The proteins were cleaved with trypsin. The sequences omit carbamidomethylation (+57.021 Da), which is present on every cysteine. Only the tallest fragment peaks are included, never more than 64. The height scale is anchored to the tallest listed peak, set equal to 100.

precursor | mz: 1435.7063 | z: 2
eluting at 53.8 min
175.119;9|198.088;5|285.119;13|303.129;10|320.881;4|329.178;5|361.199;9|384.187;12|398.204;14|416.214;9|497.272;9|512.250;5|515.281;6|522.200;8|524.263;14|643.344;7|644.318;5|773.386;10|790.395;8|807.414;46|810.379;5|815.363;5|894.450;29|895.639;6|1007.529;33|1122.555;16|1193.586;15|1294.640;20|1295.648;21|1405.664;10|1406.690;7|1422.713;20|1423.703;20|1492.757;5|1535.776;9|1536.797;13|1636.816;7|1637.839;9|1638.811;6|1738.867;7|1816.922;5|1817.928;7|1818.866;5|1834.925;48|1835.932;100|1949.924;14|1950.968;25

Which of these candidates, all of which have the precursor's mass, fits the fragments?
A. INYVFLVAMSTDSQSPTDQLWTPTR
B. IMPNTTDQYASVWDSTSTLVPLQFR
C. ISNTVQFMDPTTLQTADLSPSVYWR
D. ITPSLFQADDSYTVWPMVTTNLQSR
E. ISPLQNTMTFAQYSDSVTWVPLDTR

Answer: C

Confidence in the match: confident
Fragment ions: 1835.932 is y16 iso1 | 1834.925 is y16 | 807.414 is y6 | 1007.529 is y8 | 894.450 is y7 | 1295.648 is y11 iso1 | 1294.640 is y11 | 1422.713 is y12 | 1122.555 is y9 | 1193.586 is y10 | 524.263 is y3 | 398.204 is b4-H2O | 1949.924 is y17 | 285.119 is internal SNT-H2O | 773.386 is b7-NH3 | 303.129 is internal SNT | 1405.664 is y12-NH3 | 497.272 is b5-H2O | 175.119 is y1 | 416.214 is b4 | 361.199 is y2 | 1535.776 is y13 | 790.395 is b7 | 522.200 is internal QFMD | 1636.816 is y14 | 1817.928 is y16-NH3 | 643.344 is b6 | 515.281 is b5 | 1816.922 is y16-H2O